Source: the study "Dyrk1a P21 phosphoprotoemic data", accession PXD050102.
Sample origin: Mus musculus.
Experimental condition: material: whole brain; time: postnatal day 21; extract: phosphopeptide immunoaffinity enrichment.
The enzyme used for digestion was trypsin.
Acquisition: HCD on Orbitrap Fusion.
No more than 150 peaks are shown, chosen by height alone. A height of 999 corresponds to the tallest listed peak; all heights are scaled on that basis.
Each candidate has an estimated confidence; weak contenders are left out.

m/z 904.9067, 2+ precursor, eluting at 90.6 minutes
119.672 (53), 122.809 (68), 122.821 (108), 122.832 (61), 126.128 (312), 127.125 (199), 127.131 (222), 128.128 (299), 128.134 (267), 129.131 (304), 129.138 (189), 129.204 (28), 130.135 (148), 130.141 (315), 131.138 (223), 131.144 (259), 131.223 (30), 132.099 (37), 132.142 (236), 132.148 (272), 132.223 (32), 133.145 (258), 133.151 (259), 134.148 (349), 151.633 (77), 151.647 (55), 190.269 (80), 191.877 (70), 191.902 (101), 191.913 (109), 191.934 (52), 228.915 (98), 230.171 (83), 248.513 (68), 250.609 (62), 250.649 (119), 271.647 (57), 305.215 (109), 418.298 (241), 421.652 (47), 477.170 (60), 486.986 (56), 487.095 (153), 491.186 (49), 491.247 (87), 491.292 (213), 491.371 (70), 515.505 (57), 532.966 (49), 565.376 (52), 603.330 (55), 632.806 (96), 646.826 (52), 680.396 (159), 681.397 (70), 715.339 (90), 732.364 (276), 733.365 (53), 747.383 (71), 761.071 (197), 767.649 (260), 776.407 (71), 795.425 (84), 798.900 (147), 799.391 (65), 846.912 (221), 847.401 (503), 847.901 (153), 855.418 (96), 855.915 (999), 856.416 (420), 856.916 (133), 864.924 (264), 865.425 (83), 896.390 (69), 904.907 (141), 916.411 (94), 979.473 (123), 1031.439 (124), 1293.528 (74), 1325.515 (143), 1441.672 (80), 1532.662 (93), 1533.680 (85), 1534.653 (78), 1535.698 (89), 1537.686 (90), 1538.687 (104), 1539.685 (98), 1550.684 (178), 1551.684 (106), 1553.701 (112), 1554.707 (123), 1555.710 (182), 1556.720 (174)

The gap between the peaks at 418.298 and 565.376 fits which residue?
Observed difference: 147.078. Matching residue: phenylalanine (F). Residue mass: 147.068.

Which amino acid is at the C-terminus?
It is asparagine (N).

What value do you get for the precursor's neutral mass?
The calculation (m/z − 1.00728) × 2 returns 1807.799 Da.

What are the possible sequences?
[+304.2071]-LFDDS[+79.9663]DERGTVGN, firm

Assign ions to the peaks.
126.128 = reporter | 127.125 = reporter | 127.131 = reporter | 128.128 = reporter | 128.134 = reporter | 129.131 = reporter | 129.138 = reporter | 130.135 = reporter | 130.141 = reporter | 131.138 = reporter | 131.144 = reporter | 132.142 = reporter | 132.148 = reporter | 133.145 = reporter | 133.151 = reporter | 134.148 = reporter | 305.215 = whole tag | 418.298 = b1 | 565.376 = b2 | 603.330 = y6 | 632.806 = b8-98^2 | 680.396 = b3 | 681.397 = b3+i | 715.339 = y7-17 | 732.364 = y7 | 733.365 = y7+i | 795.425 = b4 | 847.401 = y8 | 855.915 = prec-98^2 | 856.416 = prec-98^2+i | 856.916 = prec-98^2+2i | 896.390 = prec-17^2 | 904.907 = prec^2 | 916.411 = y9-98 | 979.473 = b6-98 | 1031.439 = y10-98 | 1293.528 = y12-98

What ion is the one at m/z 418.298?
The peak at m/z 418.298 belongs to b1, i.e. the first residue (L), charge 1+.

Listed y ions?
y6, y7 and y8.